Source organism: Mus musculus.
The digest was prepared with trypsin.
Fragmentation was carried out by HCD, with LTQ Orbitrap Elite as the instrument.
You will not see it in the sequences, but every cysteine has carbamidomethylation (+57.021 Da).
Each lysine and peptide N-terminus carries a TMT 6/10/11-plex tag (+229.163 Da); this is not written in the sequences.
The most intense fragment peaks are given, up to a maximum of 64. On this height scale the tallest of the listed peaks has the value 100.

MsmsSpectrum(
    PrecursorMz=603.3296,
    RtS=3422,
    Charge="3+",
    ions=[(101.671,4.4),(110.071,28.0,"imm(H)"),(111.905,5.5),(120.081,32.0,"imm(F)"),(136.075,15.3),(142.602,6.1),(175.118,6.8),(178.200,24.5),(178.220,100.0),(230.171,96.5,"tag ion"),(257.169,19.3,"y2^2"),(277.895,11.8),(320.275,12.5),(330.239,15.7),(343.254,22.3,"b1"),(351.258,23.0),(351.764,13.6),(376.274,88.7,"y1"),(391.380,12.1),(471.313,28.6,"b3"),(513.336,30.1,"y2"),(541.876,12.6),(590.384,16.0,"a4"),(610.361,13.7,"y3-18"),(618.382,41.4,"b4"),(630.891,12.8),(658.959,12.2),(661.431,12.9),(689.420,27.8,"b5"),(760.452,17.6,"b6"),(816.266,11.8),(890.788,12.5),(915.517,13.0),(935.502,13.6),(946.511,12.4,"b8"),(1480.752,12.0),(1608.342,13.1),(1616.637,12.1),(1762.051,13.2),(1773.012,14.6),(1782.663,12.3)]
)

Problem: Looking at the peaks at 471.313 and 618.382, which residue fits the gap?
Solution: Taking the difference yields 147.069, in agreement with phenylalanine (F), residue mass 147.068.

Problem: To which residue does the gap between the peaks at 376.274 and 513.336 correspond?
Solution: The gap comes to 137.062. The residue that fits is histidine (H), residue mass 137.059.

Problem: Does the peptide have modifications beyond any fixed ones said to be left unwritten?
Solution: Negative.

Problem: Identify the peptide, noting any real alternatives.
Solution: IGAFAAADSFDHK, probability 99%